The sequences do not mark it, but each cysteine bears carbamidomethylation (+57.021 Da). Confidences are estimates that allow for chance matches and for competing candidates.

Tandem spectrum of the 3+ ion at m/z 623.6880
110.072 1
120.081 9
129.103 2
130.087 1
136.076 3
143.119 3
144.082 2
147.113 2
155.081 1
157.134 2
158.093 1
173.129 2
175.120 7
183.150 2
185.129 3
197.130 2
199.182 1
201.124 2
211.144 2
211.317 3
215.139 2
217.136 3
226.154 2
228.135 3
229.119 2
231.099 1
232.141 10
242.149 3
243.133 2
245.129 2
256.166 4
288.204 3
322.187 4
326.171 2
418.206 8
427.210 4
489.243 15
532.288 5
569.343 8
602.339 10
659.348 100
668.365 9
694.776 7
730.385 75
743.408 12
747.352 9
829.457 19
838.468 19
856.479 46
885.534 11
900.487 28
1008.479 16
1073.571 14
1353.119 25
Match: IAAVTETIGIAVAGLAADGR - 98%
Molecular formula: C81H141N23O27; Mass error: +2.9 ppm; Share of listed intensity explained: 68%; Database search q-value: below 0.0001; Protein: Proteasome subunit alpha type (BN1205_037840, B6KT24); Location: 67-86; Taxon: Toxoplasma gondii; Precursor neutral mass: 1868.042 Da
Fragment assignments:
| m/z | ion |
|---|---|
| 157.134 | a(2) |
| 158.093 | y(1)-NH3 |
| 173.129 | internal VT-CO |
| 175.120 | y(1) |
| 185.129 | b(2) |
| 197.130 | internal TI-H2O |
| 201.124 | internal VT |
| 215.139 | internal TI |
| 228.135 | internal VAG |
| 231.099 | internal TE |
| 232.141 | y(2) |
| 242.149 | internal AAV |
| 256.166 | b(3) |
| 418.206 | y(4) |
| 489.243 | y(5) |
| 659.348 | y(7) |
| 668.365 | b(7)-H2O |
| 730.385 | y(8) |
| 829.457 | y(9) |
| 838.468 | b(9)-H2O |
| 856.479 | b(9) |
| 900.487 | y(10) |

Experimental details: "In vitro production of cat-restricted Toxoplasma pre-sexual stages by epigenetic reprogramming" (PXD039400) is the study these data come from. Organisms in this study: Homo sapiens and Toxoplasma gondii RH. Conditions of this sample: strain: RH AP2XII-1 mAID / AP2XI-2 mAID; material: infected human foreskin fibroblast cells; genotype: AP2XII-1 and AP2XI-2 conditional double knockdown (auxin-inducible degron); treatment: indole-3-acetic acid (AP2 depletion); time: 48 h; medium: DMEM with 10% fetal bovine serum. Proteins were digested with trypsin. Measurements were performed with Q Exactive HF as the instrument.